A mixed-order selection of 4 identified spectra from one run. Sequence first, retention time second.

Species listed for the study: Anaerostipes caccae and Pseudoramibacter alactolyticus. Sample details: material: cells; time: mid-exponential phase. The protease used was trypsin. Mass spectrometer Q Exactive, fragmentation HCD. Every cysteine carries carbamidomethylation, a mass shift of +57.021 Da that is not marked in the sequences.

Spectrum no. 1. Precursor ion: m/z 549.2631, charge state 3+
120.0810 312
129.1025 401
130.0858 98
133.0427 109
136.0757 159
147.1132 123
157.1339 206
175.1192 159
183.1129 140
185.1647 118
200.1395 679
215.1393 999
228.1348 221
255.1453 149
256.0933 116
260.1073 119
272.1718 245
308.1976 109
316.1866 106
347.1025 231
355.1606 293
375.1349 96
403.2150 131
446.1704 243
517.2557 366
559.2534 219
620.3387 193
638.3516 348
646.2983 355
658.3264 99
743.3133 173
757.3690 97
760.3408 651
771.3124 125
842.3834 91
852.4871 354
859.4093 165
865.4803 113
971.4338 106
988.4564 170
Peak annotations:
imm C(cam) 133.0427
y1 175.1192
y2-17 255.1453
y2 272.1718
b3 347.1025
int(DCV) 375.1349
y3 403.2150
b4 446.1704
y4 517.2557
b5 559.2534
y5 646.2983
b6 658.3264
y6-17 743.3133
y6 760.3408
y7-17 842.3834
y7 859.4093
y8-17 971.4338
y8 988.4564
Match: ADCVIVEVNENMPR
P(correct): 99%
Retention time: 36.3 min

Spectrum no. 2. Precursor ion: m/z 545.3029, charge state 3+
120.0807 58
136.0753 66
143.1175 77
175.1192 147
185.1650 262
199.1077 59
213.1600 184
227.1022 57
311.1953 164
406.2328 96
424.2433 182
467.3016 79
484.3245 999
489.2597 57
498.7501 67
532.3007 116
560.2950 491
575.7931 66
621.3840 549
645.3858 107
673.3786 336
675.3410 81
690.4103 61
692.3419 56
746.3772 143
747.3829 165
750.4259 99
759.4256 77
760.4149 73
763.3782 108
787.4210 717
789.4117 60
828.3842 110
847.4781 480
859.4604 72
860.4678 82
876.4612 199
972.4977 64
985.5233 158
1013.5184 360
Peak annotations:
imm F 120.0807
y1 175.1192
int(VL-28) 185.1650
int(PE-28) 199.1077
int(VL) 213.1600
int(PE) 227.1022
y5^2 311.1953
y7^2 424.2433
y4-17 467.3016
y4 484.3245
b4 489.2597
b9-17^2 498.7501
a5 532.3007
b5 560.2950
b10^2 575.7931
y5 621.3840
a6 645.3858
b6 673.3786
y6 750.4259
a7 759.4256
b7 787.4210
y7 847.4781
a9 985.5233
b9 1013.5184
Match: FRANALNPEHPVLR
P(correct): 99%
Retention time: 22.5 min

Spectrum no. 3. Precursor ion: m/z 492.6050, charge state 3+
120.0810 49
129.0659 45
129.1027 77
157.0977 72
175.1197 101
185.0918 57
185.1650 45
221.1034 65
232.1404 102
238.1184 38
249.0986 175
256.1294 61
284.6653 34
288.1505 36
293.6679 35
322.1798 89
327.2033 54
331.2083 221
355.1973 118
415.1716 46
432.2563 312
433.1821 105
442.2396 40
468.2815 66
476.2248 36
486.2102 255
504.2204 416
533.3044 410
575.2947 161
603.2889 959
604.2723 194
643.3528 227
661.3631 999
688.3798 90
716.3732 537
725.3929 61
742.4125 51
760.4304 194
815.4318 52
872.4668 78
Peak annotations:
int(GA) 129.0659
int(VG-28) 129.1027
int(VG) 157.0977
y1 175.1197
int(PS) 185.0918
a2 221.1034
y2 232.1404
int(PSA-18) 238.1184
b2 249.0986
int(PSA) 256.1294
y6-18^2 293.6679
y7-18^2 322.1798
y3 331.2083
int(PSAV) 355.1973
b4-18 415.1716
y4 432.2563
b4 433.1821
int(PSAVL) 468.2815
a5 476.2248
b5-18 486.2102
b5 504.2204
y5 533.3044
a6 575.2947
b6 603.2889
y7-18 643.3528
y7 661.3631
a7 688.3798
b7 716.3732
y8 760.4304
b9 872.4668
Match: (-17.03)-QHPSAVLVGATTVGR
P(correct): 99%
Retention time: 29.9 min

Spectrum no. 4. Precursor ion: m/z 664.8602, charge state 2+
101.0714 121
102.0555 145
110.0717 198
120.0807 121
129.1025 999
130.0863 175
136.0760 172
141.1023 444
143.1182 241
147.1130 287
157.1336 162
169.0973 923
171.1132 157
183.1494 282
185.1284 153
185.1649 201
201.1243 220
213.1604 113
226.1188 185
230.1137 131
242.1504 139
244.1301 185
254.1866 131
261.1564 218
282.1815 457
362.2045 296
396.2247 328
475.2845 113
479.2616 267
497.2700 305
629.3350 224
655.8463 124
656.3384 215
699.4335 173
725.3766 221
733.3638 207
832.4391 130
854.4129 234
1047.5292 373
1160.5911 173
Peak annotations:
imm E 102.0555
y1-18 129.1025
y1-17 130.0863
y1 147.1130
a2 242.1504
y2-17 244.1301
y2 261.1564
y3 362.2045
b4-18 479.2616
b4 497.2700
precursor-18^2 655.8463
precursor-17^2 656.3384
b6 725.3766
y7 832.4391
Match: (+42.01)-ININEVIETNK
P(correct): 95%
Retention time: 33.0 min